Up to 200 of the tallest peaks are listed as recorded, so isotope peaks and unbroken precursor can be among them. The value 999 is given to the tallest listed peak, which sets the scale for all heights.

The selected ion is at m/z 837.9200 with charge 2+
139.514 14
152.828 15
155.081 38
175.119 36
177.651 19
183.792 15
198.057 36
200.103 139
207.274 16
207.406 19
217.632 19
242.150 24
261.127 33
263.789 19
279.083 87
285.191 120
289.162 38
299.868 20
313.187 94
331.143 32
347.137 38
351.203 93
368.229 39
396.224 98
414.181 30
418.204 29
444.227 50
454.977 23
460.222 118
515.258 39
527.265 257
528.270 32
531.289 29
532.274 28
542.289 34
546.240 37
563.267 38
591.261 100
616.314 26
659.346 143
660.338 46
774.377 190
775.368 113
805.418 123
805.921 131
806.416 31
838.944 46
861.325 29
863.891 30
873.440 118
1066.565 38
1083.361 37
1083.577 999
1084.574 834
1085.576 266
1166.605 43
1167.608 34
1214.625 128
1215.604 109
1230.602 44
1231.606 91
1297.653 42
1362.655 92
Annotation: 175.119 (y1); 289.162 (y2); 418.204 (y3); 531.289 (y4); 659.346 (y5); 774.377 (y6); 873.440 (y7); 1083.577 (y9); 542.289 (y9 2+); 1214.625 (y10); 1297.653 (y11-CH4SO); 242.150 (internal QL); 261.127 (internal LM(ox)); 279.083 (internal M(ox)M); 1084.574 (y9 isotope); 1085.576 (y9 2nd isotope)
First choice: EALM(ox)MPLVDQLENR [75%]; alternatively EALMM(ox)PLVDQLENR [10%]
Neutral mass: 1673.825 Da

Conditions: The sample is from Homo sapiens. Note that fragmentation was by HCD.